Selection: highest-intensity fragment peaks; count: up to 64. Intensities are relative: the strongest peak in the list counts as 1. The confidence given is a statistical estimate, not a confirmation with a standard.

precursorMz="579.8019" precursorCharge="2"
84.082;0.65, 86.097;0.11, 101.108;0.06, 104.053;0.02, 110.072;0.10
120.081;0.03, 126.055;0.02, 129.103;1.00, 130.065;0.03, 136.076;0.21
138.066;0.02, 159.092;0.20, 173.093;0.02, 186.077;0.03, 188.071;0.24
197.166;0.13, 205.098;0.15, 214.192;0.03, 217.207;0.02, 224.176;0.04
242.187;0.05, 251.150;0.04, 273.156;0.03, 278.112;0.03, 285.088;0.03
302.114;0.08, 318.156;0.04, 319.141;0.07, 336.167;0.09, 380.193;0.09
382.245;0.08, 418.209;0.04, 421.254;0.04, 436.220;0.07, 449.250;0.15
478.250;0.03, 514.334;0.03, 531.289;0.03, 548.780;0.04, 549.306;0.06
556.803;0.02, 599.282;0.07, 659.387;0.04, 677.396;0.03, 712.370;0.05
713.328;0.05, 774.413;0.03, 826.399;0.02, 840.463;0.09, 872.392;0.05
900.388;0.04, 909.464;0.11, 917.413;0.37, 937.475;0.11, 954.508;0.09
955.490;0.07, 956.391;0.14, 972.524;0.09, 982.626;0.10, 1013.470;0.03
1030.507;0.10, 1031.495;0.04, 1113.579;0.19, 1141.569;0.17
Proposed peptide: KIGSKYYNW (99%)
Mass error: +2.0 ppm; Bonds covered: 6 of 8; From protein: Phosphatidate phosphatase LPIN1 (LPIN1, Q14693); Taxon: Homo sapiens; Observed mass: 1157.589 Da; Stretches of unproven order: G3-K5
Assigned peaks:
205.098  y1
319.141  y2
917.413  y7
1030.507  y8
242.187  b2
514.334  b5
677.396  b6
840.463  b7
954.508  b8
302.114  y2-NH3
900.388  y7-NH3
1013.470  y8-NH3
224.176  b2-H2O
659.387  b6-H2O
937.475  b8-NH3
101.108  a1
214.192  a2
273.156  internal-GSK
436.220  internal-GSKY
84.082  K-NH3 immonium
86.097  L/I immonium
136.076  Y immonium
159.092  W immonium

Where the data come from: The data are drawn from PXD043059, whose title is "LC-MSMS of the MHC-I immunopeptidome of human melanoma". organism=Homo sapiens. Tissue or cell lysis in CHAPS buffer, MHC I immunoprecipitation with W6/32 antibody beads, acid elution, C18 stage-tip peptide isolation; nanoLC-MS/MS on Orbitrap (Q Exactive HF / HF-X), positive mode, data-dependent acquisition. The sample: extract: MHC class I immunoprecipitated peptides. The samples were not digested with a protease.